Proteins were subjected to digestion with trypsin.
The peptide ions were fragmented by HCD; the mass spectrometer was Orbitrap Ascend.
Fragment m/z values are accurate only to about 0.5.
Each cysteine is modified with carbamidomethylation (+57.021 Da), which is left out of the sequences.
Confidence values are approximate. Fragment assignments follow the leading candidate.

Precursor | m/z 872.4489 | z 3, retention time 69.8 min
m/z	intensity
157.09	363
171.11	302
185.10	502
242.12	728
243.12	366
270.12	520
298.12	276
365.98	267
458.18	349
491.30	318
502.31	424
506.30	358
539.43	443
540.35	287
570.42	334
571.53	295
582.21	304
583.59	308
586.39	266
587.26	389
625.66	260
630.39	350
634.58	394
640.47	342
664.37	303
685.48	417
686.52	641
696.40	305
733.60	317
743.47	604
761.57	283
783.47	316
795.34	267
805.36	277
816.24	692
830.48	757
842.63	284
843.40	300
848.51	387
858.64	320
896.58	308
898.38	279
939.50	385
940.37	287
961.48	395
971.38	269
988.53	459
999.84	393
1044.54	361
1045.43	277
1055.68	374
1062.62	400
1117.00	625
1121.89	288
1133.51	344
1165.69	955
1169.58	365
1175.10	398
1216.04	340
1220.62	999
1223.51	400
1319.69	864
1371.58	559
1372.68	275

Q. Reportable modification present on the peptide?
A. Yes. Present: a heavy SILAC label on R25.

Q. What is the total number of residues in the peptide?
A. The peptide has 25 residues.

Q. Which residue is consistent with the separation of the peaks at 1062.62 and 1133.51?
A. Taking the difference yields 70.89, in agreement with alanine (A), residue mass 71.04.

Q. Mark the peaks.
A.
157.09,a2
185.10,y1 or b2
298.12,y2
587.26,y5
686.52,y6
743.47,y7
830.48,y8
842.63,y16^2
961.48,y9
1062.62,y10
1117.00,y21^2
1133.51,y11
1165.69,y22^2
1216.04,y23^2 or b24^2
1220.62,y12
1319.69,y13

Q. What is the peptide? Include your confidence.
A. LATPTYGDLNHLVSATMSGVTTSLR[+10.0083]
Estimated probability: 0.99

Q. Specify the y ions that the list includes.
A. y2, y5, y6, y7, y8, y9, y10, y11, y12, y13, y16, y21 and y22.

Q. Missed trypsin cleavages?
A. None.